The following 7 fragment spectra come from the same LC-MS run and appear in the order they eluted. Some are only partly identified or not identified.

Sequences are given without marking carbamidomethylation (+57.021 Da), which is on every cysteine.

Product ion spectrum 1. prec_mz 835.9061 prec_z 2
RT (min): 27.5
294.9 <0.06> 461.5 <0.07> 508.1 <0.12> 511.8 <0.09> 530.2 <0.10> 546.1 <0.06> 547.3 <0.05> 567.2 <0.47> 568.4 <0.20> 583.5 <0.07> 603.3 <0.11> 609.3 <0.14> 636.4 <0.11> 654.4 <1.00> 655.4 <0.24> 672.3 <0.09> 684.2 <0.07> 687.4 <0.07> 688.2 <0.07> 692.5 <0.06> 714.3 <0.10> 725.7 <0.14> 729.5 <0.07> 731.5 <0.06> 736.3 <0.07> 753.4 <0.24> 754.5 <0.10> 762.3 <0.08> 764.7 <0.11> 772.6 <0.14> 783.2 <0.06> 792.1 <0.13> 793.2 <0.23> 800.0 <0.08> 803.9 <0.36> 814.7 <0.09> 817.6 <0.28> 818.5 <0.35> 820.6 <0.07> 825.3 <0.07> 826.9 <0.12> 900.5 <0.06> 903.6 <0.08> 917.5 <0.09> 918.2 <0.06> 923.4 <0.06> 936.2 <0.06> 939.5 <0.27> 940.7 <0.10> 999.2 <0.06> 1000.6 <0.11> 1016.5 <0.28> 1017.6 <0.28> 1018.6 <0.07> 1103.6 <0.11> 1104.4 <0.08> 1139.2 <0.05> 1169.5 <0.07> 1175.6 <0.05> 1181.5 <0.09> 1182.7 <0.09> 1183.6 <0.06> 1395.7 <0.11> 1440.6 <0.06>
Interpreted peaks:
654.4	y6
567.2	y5
1016.5	b9
939.5	y8
753.4	y7
655.4	y6 M+1
568.4	y5 M+1
1103.6	b10
603.3	b6
636.4	y6-H2O
714.3	b7-NH3
754.5	y7 M+1
1182.7	b11-H2O
917.5	b8
1181.5	y11
1104.4	b10 M+1
729.5	y13++
731.5	b7
1440.6	y13-NH3
900.5	b8-NH3
Matches:
1. IVEM[Oxidation]GGQWVSPGHEK isolated at M+1, probability 0.99

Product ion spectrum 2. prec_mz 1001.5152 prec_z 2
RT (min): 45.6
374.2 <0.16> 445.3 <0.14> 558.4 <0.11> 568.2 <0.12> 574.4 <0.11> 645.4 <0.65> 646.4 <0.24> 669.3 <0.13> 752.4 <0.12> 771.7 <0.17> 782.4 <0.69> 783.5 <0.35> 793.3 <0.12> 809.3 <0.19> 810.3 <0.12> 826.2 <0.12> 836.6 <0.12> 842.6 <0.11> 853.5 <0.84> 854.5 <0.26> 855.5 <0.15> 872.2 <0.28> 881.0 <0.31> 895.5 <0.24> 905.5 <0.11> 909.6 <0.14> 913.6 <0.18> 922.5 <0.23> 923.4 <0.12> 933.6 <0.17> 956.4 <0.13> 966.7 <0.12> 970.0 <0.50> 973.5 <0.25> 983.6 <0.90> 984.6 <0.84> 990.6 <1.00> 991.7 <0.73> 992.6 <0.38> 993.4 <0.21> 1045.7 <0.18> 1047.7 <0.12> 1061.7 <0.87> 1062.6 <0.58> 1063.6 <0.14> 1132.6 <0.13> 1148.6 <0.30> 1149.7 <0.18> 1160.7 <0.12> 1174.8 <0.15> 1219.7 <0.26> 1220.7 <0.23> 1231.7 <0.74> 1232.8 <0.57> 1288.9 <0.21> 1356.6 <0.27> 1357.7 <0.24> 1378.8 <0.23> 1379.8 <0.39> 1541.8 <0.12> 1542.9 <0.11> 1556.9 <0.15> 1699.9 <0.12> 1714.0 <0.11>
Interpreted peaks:
990.6	y10
1061.7	y11
853.5	y9
1231.7	y13
991.7	y10 M+1
782.4	y8
645.4	y7
1062.6	y11 M+1
1232.8	y13 M+1
783.5	y8 M+1
1148.6	b11
1356.6	b13
854.5	y9 M+1
1219.7	b12
973.5	y10-NH3
646.4	y7 M+1
1357.7	b13 M+1
1220.7	b12 M+1
922.5	b9-H2O
1378.8	y14
809.3	b8-H2O
1149.7	b11 M+1
771.7	y15++
374.2	y4
1556.9	b15
1174.8	y12
445.3	y5
752.4	b7-H2O
923.4	b9-H2O M+1
810.3	b8-H2O M+1
1541.8	y15
558.4	y6
1542.9	y15 M+1
Matches:
1. ALGSMYFGLAHAHSLAAAGR isolated at M+1, probability 0.99

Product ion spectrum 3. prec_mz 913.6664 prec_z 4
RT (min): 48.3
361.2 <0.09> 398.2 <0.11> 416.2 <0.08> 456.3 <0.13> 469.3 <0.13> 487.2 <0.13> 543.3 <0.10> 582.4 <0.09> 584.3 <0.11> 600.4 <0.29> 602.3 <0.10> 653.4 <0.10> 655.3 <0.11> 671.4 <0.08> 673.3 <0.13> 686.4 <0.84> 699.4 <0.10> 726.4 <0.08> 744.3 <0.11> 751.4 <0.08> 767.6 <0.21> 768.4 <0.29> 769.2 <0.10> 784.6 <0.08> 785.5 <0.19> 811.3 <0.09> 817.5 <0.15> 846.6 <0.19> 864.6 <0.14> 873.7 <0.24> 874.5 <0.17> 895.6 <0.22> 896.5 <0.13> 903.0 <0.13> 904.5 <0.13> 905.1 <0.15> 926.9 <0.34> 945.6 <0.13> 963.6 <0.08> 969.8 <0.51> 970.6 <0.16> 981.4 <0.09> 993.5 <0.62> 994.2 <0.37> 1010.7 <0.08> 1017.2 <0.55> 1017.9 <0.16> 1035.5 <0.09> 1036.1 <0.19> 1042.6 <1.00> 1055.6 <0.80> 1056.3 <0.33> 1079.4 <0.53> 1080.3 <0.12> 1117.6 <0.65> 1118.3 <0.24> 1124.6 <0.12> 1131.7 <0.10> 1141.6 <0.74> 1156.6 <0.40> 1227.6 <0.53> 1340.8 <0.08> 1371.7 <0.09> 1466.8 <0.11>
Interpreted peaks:
1042.6	b22++
1055.6	y30+++
1117.6	y32+++
993.5	y28+++
1017.2	y29+++
969.8	y27+++
926.9	y26+++
970.6	y9-H2O
864.6	y24+++
903.0	y25+++
487.2	b6
673.3	b8
469.3	b6-H2O
744.3	b9
398.2	b5-H2O
655.3	b8-H2O
584.3	b7-H2O
602.3	b7
1035.5	y19++
416.2	b5
Matches:
1. ASAADADAAEADAAELHPYGADSYRGDNPPAGYEIK isolated at M+2, probability 0.85

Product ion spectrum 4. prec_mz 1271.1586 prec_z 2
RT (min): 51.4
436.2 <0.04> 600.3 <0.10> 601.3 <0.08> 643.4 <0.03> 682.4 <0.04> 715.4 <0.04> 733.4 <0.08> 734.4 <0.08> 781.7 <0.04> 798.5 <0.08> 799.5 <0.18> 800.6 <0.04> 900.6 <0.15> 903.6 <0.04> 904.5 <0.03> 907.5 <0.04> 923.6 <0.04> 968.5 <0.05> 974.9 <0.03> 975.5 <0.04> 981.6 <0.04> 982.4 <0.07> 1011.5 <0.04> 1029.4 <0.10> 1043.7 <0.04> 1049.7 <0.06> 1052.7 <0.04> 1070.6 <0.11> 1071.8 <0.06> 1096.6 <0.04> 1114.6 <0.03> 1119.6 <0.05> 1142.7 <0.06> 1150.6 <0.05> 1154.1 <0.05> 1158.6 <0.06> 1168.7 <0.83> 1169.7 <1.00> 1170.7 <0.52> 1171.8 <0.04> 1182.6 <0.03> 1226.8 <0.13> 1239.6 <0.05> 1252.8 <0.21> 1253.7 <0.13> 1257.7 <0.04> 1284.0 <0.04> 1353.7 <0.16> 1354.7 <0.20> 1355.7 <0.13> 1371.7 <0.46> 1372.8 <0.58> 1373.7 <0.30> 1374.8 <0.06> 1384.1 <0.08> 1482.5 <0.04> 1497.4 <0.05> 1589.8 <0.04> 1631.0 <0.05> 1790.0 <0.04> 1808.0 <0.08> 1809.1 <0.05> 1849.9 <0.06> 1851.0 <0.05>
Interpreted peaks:
1168.7	y12
1371.7	b13
1354.7	b13-NH3
1353.7	b13-H2O
900.6	b9
1355.7	b13-NH3 M+1
1029.4	b10
733.4	y7
1239.6	b12-NH3
1150.6	y12-H2O
436.2	y4
1011.5	b10-H2O
903.6	y9
715.4	y7-H2O
1790.0	b18-NH3
643.4	a6
Matches:
1. ELTPTEATGEKVDPPAGLPTVSMAK isolated at M+2, probability 0.90

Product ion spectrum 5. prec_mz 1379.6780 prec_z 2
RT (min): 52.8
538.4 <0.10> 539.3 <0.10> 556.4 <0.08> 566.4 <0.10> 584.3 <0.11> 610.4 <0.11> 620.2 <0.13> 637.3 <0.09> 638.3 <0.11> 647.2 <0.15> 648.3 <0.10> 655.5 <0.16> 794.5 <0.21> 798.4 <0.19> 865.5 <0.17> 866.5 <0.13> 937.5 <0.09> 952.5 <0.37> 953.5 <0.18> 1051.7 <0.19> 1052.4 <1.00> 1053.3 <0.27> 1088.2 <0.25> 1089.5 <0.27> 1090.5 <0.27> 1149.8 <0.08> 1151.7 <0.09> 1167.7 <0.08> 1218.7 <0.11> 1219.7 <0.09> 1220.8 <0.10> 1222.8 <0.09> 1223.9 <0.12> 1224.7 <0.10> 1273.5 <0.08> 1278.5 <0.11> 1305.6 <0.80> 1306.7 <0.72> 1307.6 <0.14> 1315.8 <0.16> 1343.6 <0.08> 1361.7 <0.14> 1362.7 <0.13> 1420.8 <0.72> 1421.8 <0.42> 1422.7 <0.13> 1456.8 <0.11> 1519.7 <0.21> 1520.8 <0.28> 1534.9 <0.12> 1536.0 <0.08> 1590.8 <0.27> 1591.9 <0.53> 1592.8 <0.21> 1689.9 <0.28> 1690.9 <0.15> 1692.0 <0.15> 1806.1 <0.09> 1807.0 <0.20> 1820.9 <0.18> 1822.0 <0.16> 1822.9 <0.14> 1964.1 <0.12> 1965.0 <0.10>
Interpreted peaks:
1052.4	y19++
1305.6	y11
1420.8	y12
1306.7	y11 M+1
1421.8	y12 M+1
952.5	y8
1689.9	y15
1590.8	y14
1089.5	y9
794.5	y6
1519.7	y13
1051.7	b11-NH3
1820.9	y16
953.5	y8 M+1
865.5	y7
1822.0	y16 M+1
655.5	b7
1690.9	y15 M+1
1964.1	b20
584.3	b6
1218.7	y10
566.4	b6-H2O
1220.8	b13-H2O
1965.0	b20 M+1
937.5	b10
1219.7	y10 M+1
1222.8	y23++
637.3	b7-H2O
1149.8	b12-H2O or y22-H2O++
1167.7	b12
1273.5	y24++
556.4	a6
Matches:
1. LVTQAAAPGQMVAVDSEHSAFAQCLR isolated at M+1, probability 0.80
2. LVTQAAAPGQMVAVDSEHSAFAQ[Deamidated]CLR, probability 0.15
The 1 Da shift has two readings: isotope or deamidation.

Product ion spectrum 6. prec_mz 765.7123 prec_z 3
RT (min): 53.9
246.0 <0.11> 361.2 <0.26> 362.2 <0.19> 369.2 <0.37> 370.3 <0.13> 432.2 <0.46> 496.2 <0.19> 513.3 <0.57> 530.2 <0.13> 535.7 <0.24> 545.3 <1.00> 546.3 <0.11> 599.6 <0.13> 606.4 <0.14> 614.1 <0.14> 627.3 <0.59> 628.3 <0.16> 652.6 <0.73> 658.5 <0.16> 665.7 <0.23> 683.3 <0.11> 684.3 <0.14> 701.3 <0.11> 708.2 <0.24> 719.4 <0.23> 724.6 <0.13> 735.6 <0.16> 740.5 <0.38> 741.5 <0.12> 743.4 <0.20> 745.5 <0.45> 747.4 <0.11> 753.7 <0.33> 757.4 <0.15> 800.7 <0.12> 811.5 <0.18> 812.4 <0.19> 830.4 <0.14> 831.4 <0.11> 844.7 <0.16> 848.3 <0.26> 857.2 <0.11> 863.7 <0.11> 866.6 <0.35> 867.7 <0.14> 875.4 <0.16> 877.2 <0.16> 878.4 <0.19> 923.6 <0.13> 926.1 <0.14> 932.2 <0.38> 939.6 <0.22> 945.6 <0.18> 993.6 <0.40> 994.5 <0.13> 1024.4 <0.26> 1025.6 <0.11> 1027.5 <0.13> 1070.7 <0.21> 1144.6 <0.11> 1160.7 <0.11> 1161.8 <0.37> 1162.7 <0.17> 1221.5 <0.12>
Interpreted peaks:
545.3	y5
432.2	y4
745.5	y7
932.2	b18++
866.6	b17-H2O++
848.3	b8
361.2	y3
719.4	b7
875.4	b17++
658.5	y6
830.4	b8-H2O
1221.5	b12
546.3	y5 M+1
701.3	b7-H2O
246.0	y2
Matches:
1. TQSTSTIESANTQAESIIADAR isolated at M+1, probability 0.98

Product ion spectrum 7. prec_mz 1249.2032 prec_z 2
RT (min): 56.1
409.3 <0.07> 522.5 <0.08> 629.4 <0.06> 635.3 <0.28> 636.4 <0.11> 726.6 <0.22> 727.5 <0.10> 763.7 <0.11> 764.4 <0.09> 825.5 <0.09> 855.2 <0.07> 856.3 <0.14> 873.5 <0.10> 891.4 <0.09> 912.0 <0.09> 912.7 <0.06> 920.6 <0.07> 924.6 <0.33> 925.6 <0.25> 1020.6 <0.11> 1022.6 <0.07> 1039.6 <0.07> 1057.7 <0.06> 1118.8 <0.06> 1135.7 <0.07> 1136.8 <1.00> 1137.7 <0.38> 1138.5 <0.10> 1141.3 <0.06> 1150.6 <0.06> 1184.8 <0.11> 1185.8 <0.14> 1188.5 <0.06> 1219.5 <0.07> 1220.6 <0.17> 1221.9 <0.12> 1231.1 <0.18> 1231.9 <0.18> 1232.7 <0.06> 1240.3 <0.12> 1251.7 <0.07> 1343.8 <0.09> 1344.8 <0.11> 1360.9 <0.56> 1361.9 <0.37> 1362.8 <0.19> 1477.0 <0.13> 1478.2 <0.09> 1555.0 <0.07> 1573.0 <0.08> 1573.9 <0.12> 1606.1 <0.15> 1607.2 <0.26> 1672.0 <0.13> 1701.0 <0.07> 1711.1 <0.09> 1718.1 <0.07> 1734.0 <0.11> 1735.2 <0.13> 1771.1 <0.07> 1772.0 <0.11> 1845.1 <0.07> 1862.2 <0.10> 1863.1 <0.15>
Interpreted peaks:
1136.8	y10
1360.9	b12
1137.7	y10 M+1
1361.9	b12 M+1
924.6	y8
635.3	b6
726.6	y6
1231.9	y11-H2O
1606.1	y14
1672.0	b15
1477.0	y13
1734.0	y15
1344.8	y12-H2O
1020.6	b9
636.4	b6 M+1
763.7	b7
873.5	b8-H2O
1862.2	y16
727.5	y6 M+1
825.5	y7
891.4	b8
1343.8	b12-NH3
1478.2	y13 M+1
1573.0	b14
522.5	b5
1135.7	y20-H2O++
409.3	b4
1845.1	y16-NH3
1039.6	y9
1022.6	y9-NH3
1771.1	b16
1555.0	b14-H2O
1118.8	y10-H2O
Matches:
1. HAAELLKQENLLPDVVHTSLLR isolated at M+1, probability 0.95

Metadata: Sample source (organism): Cutibacterium granulosum DSM 20700. Cleaved with trypsin. Fragmentation was carried out by CID, with Orbitrap Fusion Lumos as the instrument. MS2 resolution: low (0.5 m/z tolerance).